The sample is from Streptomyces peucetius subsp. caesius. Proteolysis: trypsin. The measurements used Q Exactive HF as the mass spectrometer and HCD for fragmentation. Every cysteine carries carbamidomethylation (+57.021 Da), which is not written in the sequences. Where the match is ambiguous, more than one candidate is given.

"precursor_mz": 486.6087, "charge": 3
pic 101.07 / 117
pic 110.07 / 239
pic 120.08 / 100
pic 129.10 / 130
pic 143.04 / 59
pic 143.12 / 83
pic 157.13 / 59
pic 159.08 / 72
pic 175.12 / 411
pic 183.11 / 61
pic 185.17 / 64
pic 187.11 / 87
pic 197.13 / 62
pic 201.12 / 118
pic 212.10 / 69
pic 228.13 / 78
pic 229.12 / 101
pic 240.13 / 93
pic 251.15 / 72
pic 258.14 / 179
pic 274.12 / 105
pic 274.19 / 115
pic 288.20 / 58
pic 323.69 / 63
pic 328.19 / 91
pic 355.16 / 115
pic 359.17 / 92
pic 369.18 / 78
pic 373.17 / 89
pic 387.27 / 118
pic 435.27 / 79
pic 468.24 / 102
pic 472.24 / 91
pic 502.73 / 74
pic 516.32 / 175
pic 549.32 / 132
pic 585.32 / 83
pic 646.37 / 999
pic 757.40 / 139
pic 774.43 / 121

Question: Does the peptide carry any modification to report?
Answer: Nope.

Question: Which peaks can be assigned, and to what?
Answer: 175.12 y1; 288.20 y2; 435.27 y3; 549.32 y4; 646.37 y5; 323.69 y5++; 774.43 y6; 229.12 b2; 328.19 b3; 585.32 b6; 757.40 y6-NH3; 468.24 b5-H2O; 201.12 a2; 159.08 internal SA; 187.11 internal VS; 212.10 internal PN; 228.13 internal VQ; 240.13 internal VSA-H2O; 258.14 internal VSA; 359.17 internal PNF; 373.17 internal DVSA; 101.07 Q immonium; 120.08 F immonium

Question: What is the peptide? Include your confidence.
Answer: LDVSAVVQPNFLR (confidence 99%)

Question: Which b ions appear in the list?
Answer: b2, b3 and b6.

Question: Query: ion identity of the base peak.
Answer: The peak at m/z 646.37 is the ion y5, which here means the last 5 residues (PNFLR), charge 1+.

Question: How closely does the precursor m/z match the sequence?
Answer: Since the calculated m/z is 486.6085, the error works out to +0.3 ppm.

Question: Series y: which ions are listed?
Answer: y1, y2, y3, y4, y5 and y6.